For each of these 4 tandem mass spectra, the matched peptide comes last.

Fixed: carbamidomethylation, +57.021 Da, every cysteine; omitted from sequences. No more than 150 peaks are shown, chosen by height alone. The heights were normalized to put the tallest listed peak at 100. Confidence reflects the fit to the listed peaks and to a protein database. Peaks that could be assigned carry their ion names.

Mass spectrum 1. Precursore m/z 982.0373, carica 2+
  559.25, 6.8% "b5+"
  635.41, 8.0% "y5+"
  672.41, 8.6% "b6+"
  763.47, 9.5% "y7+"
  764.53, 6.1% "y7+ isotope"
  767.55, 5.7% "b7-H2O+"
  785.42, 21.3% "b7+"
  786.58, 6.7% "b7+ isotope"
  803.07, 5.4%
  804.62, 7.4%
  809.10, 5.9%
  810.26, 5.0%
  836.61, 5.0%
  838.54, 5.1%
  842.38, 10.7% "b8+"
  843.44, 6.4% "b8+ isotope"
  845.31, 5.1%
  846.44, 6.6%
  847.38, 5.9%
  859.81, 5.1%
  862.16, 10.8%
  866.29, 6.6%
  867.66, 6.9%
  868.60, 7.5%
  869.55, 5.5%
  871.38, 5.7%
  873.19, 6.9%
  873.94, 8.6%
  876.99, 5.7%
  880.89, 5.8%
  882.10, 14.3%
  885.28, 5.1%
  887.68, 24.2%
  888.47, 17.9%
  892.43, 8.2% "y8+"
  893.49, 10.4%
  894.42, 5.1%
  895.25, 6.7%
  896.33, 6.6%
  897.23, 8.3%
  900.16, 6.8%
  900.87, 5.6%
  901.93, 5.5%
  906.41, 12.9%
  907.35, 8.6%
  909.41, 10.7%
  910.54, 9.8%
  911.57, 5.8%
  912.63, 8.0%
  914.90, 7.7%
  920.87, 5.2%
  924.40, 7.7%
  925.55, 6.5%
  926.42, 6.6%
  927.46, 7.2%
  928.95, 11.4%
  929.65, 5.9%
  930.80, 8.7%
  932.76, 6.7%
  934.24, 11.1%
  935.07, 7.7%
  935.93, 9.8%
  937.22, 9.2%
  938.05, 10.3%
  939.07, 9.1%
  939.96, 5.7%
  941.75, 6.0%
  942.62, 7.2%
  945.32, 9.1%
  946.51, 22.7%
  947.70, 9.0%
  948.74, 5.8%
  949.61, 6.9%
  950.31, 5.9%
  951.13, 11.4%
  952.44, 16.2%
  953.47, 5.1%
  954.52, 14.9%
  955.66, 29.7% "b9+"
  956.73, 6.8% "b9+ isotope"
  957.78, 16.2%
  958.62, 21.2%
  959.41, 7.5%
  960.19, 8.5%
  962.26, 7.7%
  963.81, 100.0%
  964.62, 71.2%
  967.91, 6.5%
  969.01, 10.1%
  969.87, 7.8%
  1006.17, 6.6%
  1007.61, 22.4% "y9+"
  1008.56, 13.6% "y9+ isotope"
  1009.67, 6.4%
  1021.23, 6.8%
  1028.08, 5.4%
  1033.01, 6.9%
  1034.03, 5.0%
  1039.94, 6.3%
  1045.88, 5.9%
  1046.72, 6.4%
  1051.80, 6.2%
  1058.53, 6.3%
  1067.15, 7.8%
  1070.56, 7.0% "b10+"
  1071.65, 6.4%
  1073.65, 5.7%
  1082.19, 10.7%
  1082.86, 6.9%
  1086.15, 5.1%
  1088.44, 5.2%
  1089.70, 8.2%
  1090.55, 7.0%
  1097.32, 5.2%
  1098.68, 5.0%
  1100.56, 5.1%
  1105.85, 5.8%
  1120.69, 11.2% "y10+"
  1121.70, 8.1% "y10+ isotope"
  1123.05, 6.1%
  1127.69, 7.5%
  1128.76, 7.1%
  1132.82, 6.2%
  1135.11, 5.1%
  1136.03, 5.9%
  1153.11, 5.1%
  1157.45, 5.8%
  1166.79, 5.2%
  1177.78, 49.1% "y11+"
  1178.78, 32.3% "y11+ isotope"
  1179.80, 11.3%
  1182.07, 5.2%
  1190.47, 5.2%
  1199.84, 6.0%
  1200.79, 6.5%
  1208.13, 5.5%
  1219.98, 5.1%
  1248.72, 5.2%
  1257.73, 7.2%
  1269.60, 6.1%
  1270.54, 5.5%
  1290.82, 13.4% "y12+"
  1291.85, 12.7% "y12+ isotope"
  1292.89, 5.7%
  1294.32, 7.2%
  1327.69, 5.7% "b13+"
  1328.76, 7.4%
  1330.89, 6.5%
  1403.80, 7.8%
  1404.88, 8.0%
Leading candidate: AVCDLLLGLDEGAYLLVK selected as M+1 [near certain]
Calculated monoisotopic mass: 1961.0544 Da; Residues whose order the peaks leave open: A1-L5, G12-A13, Y14-K18

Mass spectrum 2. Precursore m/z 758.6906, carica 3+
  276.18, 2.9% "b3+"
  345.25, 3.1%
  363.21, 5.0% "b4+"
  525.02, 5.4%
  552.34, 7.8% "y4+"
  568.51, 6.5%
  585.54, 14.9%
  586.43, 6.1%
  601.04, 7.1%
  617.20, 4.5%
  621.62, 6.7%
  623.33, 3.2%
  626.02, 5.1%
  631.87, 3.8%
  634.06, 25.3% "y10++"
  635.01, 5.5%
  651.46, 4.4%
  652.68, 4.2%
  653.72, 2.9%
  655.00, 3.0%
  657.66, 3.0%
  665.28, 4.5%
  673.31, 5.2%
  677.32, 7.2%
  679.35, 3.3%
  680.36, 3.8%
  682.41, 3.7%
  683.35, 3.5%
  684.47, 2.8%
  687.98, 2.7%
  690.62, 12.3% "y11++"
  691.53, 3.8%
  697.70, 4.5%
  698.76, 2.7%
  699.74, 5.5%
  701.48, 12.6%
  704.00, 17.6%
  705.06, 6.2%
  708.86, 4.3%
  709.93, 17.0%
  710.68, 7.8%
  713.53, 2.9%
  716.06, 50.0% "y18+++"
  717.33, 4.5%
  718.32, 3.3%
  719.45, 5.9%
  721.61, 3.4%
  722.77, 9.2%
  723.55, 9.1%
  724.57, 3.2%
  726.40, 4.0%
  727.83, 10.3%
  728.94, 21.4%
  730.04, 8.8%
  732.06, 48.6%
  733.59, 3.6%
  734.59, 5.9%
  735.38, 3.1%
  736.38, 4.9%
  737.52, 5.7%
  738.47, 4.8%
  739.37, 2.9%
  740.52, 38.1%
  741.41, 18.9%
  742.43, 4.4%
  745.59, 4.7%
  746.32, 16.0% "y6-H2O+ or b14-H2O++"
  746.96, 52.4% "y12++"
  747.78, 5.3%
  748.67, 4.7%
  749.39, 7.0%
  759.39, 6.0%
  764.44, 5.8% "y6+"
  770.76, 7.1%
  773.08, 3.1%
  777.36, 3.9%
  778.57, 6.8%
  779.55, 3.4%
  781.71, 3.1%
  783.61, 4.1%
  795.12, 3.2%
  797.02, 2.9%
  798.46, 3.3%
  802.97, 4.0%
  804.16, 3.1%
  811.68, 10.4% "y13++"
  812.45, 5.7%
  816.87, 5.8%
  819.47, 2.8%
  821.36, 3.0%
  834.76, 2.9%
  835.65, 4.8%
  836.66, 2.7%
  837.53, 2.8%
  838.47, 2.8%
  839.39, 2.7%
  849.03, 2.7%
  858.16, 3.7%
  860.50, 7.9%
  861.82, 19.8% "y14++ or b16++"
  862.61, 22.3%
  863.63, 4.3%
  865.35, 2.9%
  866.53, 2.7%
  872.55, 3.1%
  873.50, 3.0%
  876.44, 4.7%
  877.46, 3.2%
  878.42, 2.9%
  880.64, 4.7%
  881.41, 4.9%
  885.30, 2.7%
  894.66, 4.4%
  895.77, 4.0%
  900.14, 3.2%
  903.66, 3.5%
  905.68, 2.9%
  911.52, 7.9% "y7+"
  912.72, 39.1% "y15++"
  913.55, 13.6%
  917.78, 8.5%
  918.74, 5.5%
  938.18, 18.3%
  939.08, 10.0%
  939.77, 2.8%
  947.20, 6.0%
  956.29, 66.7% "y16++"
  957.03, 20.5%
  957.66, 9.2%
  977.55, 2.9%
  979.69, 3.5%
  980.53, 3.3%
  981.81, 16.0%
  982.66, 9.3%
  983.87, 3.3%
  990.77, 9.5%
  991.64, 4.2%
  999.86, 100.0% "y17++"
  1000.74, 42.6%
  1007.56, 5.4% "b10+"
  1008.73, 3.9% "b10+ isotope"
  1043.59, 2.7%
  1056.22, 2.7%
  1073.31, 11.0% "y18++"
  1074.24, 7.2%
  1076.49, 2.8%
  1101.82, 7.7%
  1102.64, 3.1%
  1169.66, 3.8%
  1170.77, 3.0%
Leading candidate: AGFSSTTELLMSHFPDYVDR selected as M+1 [near certain]
Calculated monoisotopic mass: 2272.0470 Da; Residues whose order the peaks leave open: A1-G2, M11-H13, P15-D16, Y17-R20

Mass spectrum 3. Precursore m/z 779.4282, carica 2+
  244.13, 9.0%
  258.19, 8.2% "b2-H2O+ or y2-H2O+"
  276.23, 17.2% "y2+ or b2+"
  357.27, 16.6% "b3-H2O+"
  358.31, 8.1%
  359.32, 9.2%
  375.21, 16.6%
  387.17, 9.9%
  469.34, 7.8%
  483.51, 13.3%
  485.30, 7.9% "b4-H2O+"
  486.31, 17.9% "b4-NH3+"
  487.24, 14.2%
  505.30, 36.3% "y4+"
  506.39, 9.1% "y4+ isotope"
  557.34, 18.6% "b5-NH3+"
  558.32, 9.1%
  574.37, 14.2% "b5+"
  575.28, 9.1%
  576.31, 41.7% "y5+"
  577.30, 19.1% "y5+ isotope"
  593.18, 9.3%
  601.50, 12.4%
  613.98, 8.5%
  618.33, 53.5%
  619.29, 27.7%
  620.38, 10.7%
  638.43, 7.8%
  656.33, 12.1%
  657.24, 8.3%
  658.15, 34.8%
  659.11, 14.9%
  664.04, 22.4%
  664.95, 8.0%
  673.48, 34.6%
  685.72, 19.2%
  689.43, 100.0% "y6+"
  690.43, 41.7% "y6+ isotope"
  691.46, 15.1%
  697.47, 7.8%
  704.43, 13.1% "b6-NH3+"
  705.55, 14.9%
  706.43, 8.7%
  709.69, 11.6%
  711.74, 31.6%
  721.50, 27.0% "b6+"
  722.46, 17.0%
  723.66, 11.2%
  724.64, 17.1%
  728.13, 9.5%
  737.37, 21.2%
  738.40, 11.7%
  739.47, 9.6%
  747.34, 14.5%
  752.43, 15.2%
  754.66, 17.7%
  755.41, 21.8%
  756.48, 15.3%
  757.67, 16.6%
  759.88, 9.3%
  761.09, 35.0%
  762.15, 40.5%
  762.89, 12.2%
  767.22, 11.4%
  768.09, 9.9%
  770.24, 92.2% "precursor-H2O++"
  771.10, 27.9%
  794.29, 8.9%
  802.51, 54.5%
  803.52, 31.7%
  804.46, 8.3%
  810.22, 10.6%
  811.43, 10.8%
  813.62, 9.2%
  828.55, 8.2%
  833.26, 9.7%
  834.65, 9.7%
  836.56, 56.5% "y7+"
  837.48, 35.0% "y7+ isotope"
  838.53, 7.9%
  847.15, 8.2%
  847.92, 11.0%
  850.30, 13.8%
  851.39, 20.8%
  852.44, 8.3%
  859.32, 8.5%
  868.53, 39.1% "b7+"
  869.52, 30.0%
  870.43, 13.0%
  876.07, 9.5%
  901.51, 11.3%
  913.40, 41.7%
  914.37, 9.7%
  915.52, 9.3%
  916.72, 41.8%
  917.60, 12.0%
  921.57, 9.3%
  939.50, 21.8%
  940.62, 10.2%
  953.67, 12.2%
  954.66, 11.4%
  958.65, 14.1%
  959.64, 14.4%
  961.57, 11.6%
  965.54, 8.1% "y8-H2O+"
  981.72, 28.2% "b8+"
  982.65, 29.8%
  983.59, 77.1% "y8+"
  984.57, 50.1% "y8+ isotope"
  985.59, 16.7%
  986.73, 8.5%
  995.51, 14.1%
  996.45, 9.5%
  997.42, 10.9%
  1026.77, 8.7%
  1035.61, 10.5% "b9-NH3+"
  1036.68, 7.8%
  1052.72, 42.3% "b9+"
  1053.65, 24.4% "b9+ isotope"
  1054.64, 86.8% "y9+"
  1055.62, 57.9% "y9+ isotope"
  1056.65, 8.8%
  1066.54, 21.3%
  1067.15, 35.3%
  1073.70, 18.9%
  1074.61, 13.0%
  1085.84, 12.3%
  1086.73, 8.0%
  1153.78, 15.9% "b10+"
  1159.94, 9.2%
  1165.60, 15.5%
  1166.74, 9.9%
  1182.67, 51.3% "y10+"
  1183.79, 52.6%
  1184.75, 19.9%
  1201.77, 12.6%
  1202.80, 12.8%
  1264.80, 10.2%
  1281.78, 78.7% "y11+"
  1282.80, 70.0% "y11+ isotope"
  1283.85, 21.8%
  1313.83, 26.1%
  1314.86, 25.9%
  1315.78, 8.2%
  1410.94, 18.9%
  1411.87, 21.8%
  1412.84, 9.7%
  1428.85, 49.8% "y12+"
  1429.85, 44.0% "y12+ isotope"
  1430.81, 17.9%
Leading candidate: KFVQAFFLATQEK selected as M+1 [near certain]
Calculated monoisotopic mass: 1555.8399 Da; Residues whose order the peaks leave open: Q11-K13

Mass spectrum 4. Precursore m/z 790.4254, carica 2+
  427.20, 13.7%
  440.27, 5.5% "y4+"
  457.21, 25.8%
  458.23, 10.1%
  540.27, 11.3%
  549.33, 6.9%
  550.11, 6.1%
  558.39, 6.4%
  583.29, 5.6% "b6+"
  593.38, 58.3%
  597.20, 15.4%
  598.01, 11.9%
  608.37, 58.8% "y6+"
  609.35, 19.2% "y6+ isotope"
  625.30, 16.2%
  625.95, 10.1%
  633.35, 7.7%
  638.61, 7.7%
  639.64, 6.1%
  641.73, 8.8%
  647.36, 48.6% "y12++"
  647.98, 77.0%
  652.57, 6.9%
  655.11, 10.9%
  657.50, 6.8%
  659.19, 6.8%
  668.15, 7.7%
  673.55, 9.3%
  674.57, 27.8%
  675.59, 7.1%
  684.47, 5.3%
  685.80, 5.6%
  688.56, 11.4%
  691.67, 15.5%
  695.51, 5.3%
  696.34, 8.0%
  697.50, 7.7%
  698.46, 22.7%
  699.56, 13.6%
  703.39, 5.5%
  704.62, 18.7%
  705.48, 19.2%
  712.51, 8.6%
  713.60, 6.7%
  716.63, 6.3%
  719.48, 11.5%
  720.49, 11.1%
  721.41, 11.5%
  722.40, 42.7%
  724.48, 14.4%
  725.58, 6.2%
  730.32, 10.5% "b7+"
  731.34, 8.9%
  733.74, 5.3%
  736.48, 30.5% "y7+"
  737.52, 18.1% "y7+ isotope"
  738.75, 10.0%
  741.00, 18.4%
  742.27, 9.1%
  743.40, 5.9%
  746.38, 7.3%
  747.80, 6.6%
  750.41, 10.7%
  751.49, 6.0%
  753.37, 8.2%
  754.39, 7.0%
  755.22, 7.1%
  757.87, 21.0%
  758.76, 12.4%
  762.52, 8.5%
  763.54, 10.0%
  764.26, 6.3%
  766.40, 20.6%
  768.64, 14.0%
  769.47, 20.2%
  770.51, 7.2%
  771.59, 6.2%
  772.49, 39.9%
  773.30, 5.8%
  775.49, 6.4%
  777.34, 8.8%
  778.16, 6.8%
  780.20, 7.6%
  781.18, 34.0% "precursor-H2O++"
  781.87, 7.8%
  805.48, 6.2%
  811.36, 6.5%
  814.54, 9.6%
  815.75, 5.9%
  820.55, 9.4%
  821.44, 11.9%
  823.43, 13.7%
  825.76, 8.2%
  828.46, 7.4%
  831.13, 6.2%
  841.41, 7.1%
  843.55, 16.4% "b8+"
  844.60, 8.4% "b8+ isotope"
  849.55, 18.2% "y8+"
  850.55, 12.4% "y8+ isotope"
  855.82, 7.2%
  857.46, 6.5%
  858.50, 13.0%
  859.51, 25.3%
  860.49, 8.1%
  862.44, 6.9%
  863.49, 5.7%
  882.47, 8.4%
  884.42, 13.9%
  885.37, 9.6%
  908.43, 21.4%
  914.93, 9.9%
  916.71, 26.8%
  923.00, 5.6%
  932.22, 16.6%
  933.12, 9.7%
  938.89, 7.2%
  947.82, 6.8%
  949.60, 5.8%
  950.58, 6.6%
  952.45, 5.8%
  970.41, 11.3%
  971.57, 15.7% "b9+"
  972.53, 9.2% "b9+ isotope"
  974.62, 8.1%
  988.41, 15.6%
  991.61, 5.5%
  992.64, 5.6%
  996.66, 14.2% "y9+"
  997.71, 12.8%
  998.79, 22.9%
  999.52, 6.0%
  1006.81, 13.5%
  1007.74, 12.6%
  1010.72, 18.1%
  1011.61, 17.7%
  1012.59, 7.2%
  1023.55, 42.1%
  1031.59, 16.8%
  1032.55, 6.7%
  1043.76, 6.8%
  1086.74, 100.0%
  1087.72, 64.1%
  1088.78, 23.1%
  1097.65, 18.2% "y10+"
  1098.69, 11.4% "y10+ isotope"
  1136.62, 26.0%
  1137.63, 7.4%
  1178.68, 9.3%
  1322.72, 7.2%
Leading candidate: VADPVTFLQPAHAGR selected as M+1 [near certain]
Calculated monoisotopic mass: 1577.8314 Da; Residues whose order the peaks leave open: V1-D3, P4-V5, P10-A11, H12-R15

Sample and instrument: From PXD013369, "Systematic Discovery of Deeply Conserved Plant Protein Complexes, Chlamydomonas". The sample originates from Chlamydomonas reinhardtii. The sample: run type: fraction series; strain: UTEX 2337 (cell wall-less); material: whole cells; extract: nuclear extract (CelLytic PN kit); method: size exclusion fractionation (BioSep-SEC-s4000), Orbitrap Fusion; fraction: 27. Peptides were produced with trypsin as the protease. Fragments were measured at unit resolution, so match them within 0.5 m/z.